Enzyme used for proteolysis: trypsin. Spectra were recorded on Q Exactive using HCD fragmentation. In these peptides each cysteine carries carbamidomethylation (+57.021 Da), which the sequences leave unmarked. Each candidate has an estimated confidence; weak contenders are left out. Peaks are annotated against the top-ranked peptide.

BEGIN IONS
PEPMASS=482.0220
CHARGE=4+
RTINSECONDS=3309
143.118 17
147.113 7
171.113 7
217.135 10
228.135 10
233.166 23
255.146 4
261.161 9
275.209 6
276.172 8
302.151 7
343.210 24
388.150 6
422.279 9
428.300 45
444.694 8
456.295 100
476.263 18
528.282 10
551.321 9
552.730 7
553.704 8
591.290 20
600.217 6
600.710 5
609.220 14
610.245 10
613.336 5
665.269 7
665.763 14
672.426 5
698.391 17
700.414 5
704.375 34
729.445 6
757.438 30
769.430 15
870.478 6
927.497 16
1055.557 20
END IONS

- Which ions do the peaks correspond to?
  147.113 = y1, 275.209 = y2, 422.279 = y3, 551.321 = y4, 698.391 = y5, 769.430 = y6, 870.478 = y7, 927.497 = y8, 1055.557 = y10, 528.282 = y10^2, 613.336 = y12^2, 343.210 = b3, 456.295 = b4, 700.414 = b6, 757.438 = b7, 428.300 = a4, 672.426 = a6, 729.445 = a7, 143.118 = internal-GI-CO, 171.113 = internal-GI, 228.135 = internal-GIG, 276.172 = internal-FK, 302.151 = internal-PFG

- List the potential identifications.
  RVSIPFGIGAGTAFEFKK
Posterior probability: 0.99
Close rivals: none